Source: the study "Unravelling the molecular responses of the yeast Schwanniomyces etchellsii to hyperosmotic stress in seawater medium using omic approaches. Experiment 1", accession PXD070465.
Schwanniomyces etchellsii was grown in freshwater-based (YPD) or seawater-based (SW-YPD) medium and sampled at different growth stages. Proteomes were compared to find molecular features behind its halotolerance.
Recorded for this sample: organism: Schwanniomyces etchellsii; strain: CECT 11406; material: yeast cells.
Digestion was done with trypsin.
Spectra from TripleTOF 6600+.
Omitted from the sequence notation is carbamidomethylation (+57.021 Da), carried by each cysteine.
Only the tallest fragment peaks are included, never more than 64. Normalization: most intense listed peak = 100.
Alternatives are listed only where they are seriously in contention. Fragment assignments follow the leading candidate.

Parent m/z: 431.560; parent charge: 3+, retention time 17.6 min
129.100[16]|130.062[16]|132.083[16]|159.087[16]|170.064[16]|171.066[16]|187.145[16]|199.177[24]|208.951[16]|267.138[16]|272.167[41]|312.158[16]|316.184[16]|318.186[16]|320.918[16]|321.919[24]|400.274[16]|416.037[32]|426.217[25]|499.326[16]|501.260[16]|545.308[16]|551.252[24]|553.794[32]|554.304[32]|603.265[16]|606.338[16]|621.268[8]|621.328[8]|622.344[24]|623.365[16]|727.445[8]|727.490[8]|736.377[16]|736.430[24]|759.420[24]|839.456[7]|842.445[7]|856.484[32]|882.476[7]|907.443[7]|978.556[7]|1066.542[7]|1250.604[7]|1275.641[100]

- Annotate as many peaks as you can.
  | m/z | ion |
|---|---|
| 272.167 | y2 +PR |
| 400.274 | y3 +K |
| 499.326 | y4 +V |
| 727.445 | y6 +EV |
| 856.484 | y7 +E |
| 553.794 | y9^2 +SY |
| 839.456 | y7-NH3 |

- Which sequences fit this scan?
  {"WSYEEVVKPR": "99%"}

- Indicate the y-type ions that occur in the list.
  y2, y3, y4, y6, y7 and y9.

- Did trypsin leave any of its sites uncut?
  Missed cleavages: none.

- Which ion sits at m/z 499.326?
  The peak at m/z 499.326 comes from y4, that is, the last 4 residues (VKPR), charge 1+.